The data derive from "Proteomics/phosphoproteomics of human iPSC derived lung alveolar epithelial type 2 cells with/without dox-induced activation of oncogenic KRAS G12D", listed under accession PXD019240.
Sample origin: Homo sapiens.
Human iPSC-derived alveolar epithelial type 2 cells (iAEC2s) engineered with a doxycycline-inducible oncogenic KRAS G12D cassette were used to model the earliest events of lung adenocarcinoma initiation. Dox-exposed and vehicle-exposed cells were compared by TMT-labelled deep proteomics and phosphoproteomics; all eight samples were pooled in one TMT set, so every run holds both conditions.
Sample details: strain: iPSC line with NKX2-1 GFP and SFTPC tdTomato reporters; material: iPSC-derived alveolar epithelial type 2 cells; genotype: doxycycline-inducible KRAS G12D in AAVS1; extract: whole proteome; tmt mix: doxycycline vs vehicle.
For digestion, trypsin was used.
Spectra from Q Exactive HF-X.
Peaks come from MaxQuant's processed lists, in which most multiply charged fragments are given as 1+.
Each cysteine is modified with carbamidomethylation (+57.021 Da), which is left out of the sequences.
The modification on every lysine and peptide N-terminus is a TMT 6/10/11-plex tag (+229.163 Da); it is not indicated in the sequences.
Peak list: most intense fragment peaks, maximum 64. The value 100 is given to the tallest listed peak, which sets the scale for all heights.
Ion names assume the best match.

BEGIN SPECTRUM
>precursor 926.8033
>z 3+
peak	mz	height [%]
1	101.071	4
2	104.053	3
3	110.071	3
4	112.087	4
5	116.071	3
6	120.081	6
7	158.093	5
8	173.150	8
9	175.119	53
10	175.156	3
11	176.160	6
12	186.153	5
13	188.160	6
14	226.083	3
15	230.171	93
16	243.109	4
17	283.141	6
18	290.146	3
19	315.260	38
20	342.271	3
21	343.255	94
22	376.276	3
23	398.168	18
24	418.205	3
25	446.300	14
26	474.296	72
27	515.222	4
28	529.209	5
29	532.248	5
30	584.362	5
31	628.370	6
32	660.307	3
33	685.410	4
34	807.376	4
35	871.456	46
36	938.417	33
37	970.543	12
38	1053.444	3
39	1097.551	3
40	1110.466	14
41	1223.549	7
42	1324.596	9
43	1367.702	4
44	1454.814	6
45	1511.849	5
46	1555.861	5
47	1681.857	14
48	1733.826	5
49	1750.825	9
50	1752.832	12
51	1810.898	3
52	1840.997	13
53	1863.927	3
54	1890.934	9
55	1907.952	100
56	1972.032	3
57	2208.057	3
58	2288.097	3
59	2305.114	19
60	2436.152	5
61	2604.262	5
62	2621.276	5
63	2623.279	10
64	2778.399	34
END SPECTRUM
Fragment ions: imm Q (101.071); imm M (104.053); imm R-NH3 (112.087); imm F (120.081); y1-NH3 (158.093); y1 (175.119); cleaved tag (230.171); internal QN (243.109); internal PGQ (283.141); y2 (290.146); a1 (315.260); b1 (343.255); internal PGQD (398.168); y3 (418.205); a2 (446.300); b2 (474.296); y4-NH3 (515.222); y4 (532.248); internal PEK (584.362); b4 (628.370); y5 (660.307); internal PEKT (685.410); y6 (807.376); b6 (871.456); y7 (938.417); y8 (1053.444); b8 (1097.551); y9 (1110.466); y10 (1223.549); y11 (1324.596); b9 (1454.814); b10 (1555.861); y12 (1681.857); y13 (1810.898); b13 (1840.997); y14-NH3 (1890.934); y14 (1907.952); b14 (1972.032); y17 (2208.057); y18-NH3 (2288.097); y18 (2305.114); y19 (2436.152); parent (2778.399)
First choice: LMPGQDPEKTIGDMFQNQDR
Posterior probability: 99%
Mods: only the fixed ones; Precursor mass error: -0.1 ppm; Explained intensity: 87%; Backbone bonds with an ion: 18 of 19; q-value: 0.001; Precursor neutral mass: 2777.388 Da; Stretches of unproven order: Q5-D6